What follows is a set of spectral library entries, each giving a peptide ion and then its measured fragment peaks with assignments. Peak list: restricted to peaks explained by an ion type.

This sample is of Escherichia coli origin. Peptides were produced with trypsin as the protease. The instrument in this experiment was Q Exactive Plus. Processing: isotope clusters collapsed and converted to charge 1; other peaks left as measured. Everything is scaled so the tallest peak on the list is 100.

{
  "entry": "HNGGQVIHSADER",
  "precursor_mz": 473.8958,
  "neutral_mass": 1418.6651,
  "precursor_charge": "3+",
  "productMz": [110.072,175.119,247.609,252.109,304.162,467.894,468.224,490.229,494.214,565.281,577.259,593.279,706.365,714.317,827.400,1116.519,1282.622,1419.674],
  "rel": [95,20,4,12,60,6,17,5,11,4,30,19,14,59,11,11,15,100],
  "label": ["imm. H","y1","b5^2","b2","y2","precursor-H2O^3","precursor-NH3^3","y4","b5","a6","y5","b6","b7","y6","y7","b11","y12","precursor"]
}
Estimated confidence: 99%

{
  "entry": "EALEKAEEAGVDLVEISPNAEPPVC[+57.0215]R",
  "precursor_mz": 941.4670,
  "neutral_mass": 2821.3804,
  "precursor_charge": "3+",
  "productMz": [175.119,201.087,201.123,212.103,229.118,243.134,272.124,283.140,312.155,328.186,330.167,335.150,342.201,343.161,412.183,443.212,457.228,531.271,571.305,611.299,612.790,628.323,642.345,718.860,753.377,757.366,771.389,828.404,882.418,900.432,953.448,971.466,1010.473,1028.495,1039.498,1126.534,1239.616,1242.584,1327.666,1337.659,1355.668,1368.655,1454.738,1583.784,1696.873,1783.893],
  "rel": [2,2,2,4,5,2,3,2,2,2,2,4,2,1,7,1,3,3,2,6,1,77,2,1,2,7,6,6,1,5,2,5,2,2,100,64,15,50,4,3,32,15,11,15,3,7],
  "label": ["y1","b2","internal-IS","internal-PN","internal-DL","internal-LE","internal-GVD","internal-PNA","internal-EIS-H2O","internal-VDL","internal-EIS","y2","internal-LVE","internal-AGVD","internal-PNAE","b4","internal-DLVE","y4","b5","y5-NH3","b12-H2O^2","y5","b6","b14-H2O^2","b7-H2O","y6","b7","y7","b8-H2O","b8","b9-H2O","b9","b10-H2O","b10","y9","y10","y11","b12","a13","b13-H2O","b13","y12","b14","b15","b16","b17"]
}
Estimated confidence: 99%